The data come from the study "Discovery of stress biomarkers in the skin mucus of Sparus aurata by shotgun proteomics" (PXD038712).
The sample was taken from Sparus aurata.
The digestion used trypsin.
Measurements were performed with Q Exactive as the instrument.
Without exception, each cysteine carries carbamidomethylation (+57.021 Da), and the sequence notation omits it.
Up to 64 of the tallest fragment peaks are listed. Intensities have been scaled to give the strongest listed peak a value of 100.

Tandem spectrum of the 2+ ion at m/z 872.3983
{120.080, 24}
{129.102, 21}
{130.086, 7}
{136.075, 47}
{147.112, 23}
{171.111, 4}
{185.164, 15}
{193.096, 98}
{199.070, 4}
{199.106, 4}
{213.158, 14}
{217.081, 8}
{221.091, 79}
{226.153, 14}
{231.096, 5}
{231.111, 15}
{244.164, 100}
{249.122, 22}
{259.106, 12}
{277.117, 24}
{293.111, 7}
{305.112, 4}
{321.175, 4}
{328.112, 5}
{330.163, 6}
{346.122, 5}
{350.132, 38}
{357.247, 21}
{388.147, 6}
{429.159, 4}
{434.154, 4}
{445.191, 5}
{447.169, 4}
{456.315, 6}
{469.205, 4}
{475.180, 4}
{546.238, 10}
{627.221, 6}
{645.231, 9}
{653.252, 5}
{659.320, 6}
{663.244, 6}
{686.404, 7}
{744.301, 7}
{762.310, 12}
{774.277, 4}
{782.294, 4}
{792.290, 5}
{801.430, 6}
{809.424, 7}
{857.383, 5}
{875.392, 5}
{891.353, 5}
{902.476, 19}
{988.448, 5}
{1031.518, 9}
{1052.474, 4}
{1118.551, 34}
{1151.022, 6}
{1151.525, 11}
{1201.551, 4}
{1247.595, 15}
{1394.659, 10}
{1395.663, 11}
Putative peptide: GYEFESETDTEVIPK (confident)
Modifications: none
Calculated monoisotopic mass: 1742.7887 Da
Intensity explained: 80%
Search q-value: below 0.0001
From protein: glutamine--fructose-6-phosphate transaminase (isomerizing) (GFPT2, A0A671WGV0)
Measured neutral mass: 1742.782 Da
Residues the ladder does not order: G1-Y2, T10-E11
Marked peaks:
y2: 244.164
a2: 193.096
b2: 221.091
Imm-Y: 136.075
b3: 350.132
y10: 1118.551
internal-EF: 277.117
Imm-F: 120.080
y1: 147.112
internal-EF-CO: 249.122
y3: 357.247
y1-H2O: 129.102
y8: 902.476
internal-VI-CO: 185.164
y11: 1247.595
y2-H2O: 226.153
internal-VI: 213.158
internal-EF-H2O: 259.106
y12 isotope: 1395.663
y12: 1394.659
y9: 1031.518
internal-ES: 217.081
y6: 686.404
internal-YE: 293.111
y1-NH3: 130.086
y4: 456.315
internal-TEV: 330.163
y7: 801.430
internal-DTEV: 445.191
internal-ESE: 346.122
internal-ET: 231.096
internal-ESE-H2O: 328.112
internal-ES-H2O: 199.070
internal-ESET: 447.169